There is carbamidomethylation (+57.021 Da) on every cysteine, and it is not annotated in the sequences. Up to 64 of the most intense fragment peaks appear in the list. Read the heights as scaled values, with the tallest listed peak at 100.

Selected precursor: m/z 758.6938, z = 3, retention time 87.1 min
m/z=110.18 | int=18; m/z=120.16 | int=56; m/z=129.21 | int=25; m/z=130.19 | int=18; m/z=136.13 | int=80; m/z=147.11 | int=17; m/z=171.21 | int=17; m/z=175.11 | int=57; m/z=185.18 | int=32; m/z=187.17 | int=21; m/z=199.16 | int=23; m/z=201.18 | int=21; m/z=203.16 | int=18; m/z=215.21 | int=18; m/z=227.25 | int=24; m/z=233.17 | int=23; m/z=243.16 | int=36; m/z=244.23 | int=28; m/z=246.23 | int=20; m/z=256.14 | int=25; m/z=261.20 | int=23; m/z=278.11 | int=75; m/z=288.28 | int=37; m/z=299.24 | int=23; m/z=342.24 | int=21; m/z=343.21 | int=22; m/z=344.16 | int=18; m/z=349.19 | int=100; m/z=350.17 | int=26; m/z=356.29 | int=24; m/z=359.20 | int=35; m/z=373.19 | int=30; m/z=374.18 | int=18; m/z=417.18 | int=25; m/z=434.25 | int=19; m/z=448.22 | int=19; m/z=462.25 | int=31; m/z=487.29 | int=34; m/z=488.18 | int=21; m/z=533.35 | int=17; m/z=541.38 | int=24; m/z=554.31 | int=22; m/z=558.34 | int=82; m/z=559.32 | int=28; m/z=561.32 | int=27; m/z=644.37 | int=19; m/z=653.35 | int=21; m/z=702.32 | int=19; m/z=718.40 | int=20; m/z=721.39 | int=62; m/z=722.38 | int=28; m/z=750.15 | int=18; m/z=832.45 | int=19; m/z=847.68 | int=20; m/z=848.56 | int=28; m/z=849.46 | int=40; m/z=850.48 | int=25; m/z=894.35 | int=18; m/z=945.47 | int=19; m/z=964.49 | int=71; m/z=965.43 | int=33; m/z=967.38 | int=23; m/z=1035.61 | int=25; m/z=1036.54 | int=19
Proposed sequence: YNAIVNQM(ox)GMTADQYAQALR
Certainty: tentative
Runners-up: YNAIVNQMGM(ox)TADQYAQALR (tentative)
Precursor neutral mass: 2273.060 Da
Peaks accounted for for the first candidate: immonium Y = 136.13, y1 = 175.11, b2 = 278.11, y2 = 288.28, y3-NH3 = 342.24, b3 = 349.19, b3 13C = 350.17, y3 = 359.20, a4 = 434.25, b4 = 462.25, y4 = 487.29, a5 = 533.35, y5 = 558.34, y5 13C = 559.32, b5 = 561.32, y6 = 721.39, y6 13C = 722.38, y7-NH3 = 832.45, y15-H2O++ = 848.56, y7 = 849.46, y7 13C = 850.48, b16++ = 894.35, y8 = 964.49, y8 13C = 965.43, y9 = 1035.61, y9 13C = 1036.54

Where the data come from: Digestion enzyme: trypsin. MS instrument: Orbitrap Fusion Lumos. Fragments were measured at unit resolution, so match them within 0.5 m/z.